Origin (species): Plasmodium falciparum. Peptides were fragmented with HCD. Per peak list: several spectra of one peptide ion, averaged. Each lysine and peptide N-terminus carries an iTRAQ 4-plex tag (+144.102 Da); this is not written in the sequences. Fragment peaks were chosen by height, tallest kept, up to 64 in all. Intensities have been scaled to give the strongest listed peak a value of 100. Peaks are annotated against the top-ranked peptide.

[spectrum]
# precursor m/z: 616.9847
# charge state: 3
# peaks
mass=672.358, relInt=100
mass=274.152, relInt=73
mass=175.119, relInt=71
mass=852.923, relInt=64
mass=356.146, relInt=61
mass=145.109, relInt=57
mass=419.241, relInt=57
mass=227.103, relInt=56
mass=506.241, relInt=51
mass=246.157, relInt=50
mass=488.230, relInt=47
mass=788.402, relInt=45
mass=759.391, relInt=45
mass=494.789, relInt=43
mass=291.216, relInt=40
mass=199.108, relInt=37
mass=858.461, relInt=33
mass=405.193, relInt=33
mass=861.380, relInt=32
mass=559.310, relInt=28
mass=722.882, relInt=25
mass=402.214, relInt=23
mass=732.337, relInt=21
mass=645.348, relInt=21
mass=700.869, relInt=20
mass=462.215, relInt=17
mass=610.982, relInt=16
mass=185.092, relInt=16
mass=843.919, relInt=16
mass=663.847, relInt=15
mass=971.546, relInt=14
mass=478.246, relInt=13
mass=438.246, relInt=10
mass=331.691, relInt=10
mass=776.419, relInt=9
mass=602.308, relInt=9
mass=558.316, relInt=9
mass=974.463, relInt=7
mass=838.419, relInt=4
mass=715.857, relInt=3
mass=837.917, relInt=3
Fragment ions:
145.109: tag ion
175.119: y(1)
199.108: internal-TP
227.103: internal-PE
246.157: a(1)
274.152: b(1)
331.691: y(5)++
356.146: internal-PEE
402.214: y(3)-NH3
405.193: b(2)
419.241: y(3)
438.246: y(7)++
478.246: a(3)
488.230: b(3)-H2O
494.789: y(8)++
506.241: b(3)
558.316: y(4)-NH3
559.310: y(9)++
610.982: precursor-H2O+++
645.348: y(5)-NH3
663.847: y(11)-NH3++
672.358: y(11)++
715.857: b(11)++
722.882: y(12)++
732.337: b(5)
759.391: y(6)-NH3
776.419: y(6)
788.402: y(13)++
837.917: b(13)++
838.419: b(13)++ isotope
858.461: y(7)-NH3
861.380: b(6)
971.546: y(8)-NH3
974.463: b(7)
Peptide: EMTPEEIVNSRPFR
Confidence in the match: 0.99
Competing matches: nothing close
Modifications: only the fixed ones
Chemical formula: C77[13C]3H129N22[15N]O25S
Share of listed intensity explained: 86%
Bond coverage: 10 of 13
Residues whose order the peaks leave open: P4-E5, S10-R11, P12-F13